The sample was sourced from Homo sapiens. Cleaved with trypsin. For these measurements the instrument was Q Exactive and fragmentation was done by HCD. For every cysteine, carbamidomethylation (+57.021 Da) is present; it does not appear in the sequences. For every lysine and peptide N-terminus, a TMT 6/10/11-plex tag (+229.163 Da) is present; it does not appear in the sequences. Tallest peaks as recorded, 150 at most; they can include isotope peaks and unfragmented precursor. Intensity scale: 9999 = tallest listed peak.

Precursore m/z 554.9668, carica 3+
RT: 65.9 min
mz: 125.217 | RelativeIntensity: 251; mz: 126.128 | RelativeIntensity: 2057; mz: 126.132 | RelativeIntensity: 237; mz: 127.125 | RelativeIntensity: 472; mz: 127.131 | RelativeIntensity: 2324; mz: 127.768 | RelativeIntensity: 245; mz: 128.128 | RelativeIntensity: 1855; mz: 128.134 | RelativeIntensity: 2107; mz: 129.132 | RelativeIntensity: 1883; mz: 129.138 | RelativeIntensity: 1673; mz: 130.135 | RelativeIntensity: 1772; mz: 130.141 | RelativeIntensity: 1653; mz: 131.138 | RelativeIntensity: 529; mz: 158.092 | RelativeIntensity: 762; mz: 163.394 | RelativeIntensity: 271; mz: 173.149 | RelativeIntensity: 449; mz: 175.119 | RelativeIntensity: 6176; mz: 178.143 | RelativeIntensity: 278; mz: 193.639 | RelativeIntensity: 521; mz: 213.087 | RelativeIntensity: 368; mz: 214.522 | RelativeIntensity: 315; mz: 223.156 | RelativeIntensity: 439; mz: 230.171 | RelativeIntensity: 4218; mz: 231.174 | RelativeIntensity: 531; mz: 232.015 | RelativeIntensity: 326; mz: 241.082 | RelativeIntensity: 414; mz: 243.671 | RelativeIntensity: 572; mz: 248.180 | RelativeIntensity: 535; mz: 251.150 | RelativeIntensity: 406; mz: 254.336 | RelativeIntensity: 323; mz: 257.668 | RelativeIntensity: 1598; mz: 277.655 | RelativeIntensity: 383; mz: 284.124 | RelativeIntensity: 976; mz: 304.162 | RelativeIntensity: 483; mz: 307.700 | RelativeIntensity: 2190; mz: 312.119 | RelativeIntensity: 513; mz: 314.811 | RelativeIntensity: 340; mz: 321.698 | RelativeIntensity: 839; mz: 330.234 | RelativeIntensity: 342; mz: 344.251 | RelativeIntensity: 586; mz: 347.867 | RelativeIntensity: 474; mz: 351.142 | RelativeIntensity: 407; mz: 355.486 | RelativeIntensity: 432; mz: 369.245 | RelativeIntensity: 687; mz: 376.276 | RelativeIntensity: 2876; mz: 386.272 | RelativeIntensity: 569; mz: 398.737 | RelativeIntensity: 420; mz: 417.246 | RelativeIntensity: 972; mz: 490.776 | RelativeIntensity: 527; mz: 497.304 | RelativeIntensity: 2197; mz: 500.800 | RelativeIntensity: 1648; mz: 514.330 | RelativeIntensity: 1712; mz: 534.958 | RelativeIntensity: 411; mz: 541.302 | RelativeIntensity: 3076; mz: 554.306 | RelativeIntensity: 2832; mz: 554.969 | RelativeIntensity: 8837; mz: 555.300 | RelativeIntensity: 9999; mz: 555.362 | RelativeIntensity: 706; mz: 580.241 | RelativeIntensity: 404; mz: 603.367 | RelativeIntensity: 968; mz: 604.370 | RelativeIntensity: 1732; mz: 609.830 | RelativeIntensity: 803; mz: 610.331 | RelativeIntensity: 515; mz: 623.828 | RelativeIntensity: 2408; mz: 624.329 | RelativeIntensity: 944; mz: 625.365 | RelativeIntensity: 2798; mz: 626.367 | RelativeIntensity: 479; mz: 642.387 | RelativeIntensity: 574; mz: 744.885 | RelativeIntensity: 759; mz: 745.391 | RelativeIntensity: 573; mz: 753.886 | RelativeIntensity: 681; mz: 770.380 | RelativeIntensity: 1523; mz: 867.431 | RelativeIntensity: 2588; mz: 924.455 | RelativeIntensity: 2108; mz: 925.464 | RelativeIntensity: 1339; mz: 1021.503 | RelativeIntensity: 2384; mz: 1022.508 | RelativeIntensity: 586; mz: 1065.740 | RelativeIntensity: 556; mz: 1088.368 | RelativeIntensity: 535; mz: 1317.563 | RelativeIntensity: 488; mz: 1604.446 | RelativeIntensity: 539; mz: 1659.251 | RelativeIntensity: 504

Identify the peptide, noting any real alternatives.
#1 RQQPGPSEHIER (confident)

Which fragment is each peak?
m/z 126.128: reporter ion
m/z 126.132: reporter ion
m/z 127.125: reporter ion
m/z 127.131: reporter ion
m/z 128.128: reporter ion
m/z 128.134: reporter ion
m/z 129.132: reporter ion
m/z 129.138: reporter ion
m/z 130.135: reporter ion
m/z 130.141: reporter ion
m/z 131.138: reporter ion
m/z 158.092: y1-NH3
m/z 175.119: y1
m/z 193.639: b1²⁺
m/z 223.156: int(HI-CO)
m/z 230.171: cleaved tag
m/z 231.174: cleaved tag+i
m/z 251.150: int(HI)
m/z 257.668: b2²⁺
m/z 277.655: y4²⁺
m/z 304.162: y2
m/z 321.698: b3²⁺
m/z 386.272: b1
m/z 398.737: b5²⁺
m/z 417.246: y3
m/z 490.776: b7²⁺
m/z 497.304: b2-NH3
m/z 514.330: b2
m/z 554.969: precursor³⁺
m/z 555.300: precursor³⁺+i
m/z 623.828: b9²⁺
m/z 624.329: b9²⁺+i
m/z 625.365: b3-NH3
m/z 626.367: b3-NH3+i
m/z 642.387: b3
m/z 744.885: b11²⁺
m/z 745.391: b11²⁺+i
m/z 770.380: y6
m/z 867.431: y7
m/z 924.455: y8
m/z 925.464: y8+i
m/z 1021.503: y9
m/z 1022.508: y9+i

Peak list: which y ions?
y1, y2, y3, y4, y6, y7, y8 and y9.

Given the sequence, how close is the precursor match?
The calculated m/z equals 554.9673; accordingly, the error equals -0.9 ppm.